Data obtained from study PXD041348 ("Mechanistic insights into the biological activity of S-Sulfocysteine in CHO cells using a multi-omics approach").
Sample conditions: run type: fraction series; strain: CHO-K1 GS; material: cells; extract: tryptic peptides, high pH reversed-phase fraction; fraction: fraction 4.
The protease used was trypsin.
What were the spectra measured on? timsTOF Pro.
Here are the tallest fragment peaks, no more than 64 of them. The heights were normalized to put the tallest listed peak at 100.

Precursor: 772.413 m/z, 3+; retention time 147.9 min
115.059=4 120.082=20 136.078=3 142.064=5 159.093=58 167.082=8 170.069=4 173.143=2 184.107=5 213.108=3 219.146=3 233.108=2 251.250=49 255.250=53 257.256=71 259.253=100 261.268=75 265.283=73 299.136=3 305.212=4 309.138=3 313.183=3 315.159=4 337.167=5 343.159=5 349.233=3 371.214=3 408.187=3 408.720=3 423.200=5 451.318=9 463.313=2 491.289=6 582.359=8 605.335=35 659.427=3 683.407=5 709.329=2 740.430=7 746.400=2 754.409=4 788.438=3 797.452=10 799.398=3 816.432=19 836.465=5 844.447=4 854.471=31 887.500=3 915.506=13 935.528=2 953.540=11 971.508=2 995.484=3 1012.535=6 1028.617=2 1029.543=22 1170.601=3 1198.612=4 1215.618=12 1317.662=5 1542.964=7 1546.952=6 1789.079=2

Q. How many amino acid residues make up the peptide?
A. Number of residues: 15.

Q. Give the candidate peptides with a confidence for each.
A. [+304.2071]-WNPNVNWFVGGGTMK[+304.2071]
Estimated confidence: 0.99
Could also be: none

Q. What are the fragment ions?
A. 159.093 imm W, 605.335 b_2, 854.471 y_6, 1029.543 b_6, 120.082 imm F, 816.432 b_4, 915.506 b_5, 1215.618 b_7, 953.540 y_7, 797.452 y_5, 451.318 y_1, 582.359 y_2, 740.430 y_4, 491.289 b_1, 683.407 y_3, 836.465 y_6-H2O, 305.212 cleaved tag, 887.500 a_5, 799.398 b_4-NH3, 788.438 a_4, 935.528 y_7-H2O

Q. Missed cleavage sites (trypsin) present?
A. Count: 0.